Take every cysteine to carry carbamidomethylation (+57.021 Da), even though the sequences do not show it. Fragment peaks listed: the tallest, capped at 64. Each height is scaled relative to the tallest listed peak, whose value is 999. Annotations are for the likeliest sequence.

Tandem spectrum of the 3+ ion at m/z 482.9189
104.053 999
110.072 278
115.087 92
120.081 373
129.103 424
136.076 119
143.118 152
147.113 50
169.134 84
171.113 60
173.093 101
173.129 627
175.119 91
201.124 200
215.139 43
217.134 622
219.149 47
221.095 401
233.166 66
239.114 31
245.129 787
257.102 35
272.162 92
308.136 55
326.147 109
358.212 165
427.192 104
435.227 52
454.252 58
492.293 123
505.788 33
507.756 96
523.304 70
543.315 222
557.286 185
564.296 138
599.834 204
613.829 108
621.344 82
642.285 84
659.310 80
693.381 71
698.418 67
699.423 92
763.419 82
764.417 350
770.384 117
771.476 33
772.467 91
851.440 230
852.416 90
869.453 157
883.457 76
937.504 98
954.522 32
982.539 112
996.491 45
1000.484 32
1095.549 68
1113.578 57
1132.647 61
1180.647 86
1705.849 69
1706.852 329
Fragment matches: [(221.095, "y_2"), (326.147, "b_3"), (427.192, "b_4"), (642.285, "b_6"), (770.384, "b_7"), (869.453, "b_8"), (435.227, "b_8++"), (1113.578, "b_10"), (557.286, "b_10++"), (613.829, "b_11++"), (308.136, "b_3-H2O"), (851.440, "b_8-H2O"), (852.416, "b_8-NH3"), (1095.549, "b_10-H2O"), (358.212, "int(PFI)"), (104.053, "immonium M"), (110.072, "immonium H"), (120.081, "immonium F")]
Possible peptides:
- TSHTTNKVPFIMA (near certain, 99%)
Modified residues: none | Chemical formula: C64H103N17O19S | Precursor error: +0.8 ppm | Bond coverage: 7 of 12 | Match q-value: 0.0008 | Species: Sordaria macrospora | Measured neutral mass: 1445.735 Da | Termini: one end was not made by the enzyme | Residues whose order the peaks leave open: T1-H3, T5-N6, P9-F10, M12-A13

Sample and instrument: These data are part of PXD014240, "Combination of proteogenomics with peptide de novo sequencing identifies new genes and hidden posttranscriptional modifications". Species sampled: Sordaria macrospora. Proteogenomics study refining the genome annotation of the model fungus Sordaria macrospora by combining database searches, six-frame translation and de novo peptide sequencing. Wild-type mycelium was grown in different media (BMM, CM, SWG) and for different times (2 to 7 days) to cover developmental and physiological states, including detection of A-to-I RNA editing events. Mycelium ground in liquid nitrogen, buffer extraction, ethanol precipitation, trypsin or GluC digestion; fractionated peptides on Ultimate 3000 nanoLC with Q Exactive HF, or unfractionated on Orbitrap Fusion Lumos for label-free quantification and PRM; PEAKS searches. Sample details: strain: R19027 (wild type); genotype: wild type; genome: PRJNA391581; material: mycelium; time: 7 days; medium: BMM liquid medium; method: trypsin digestion, pH 8. The peptides come from proteins digested with trypsin.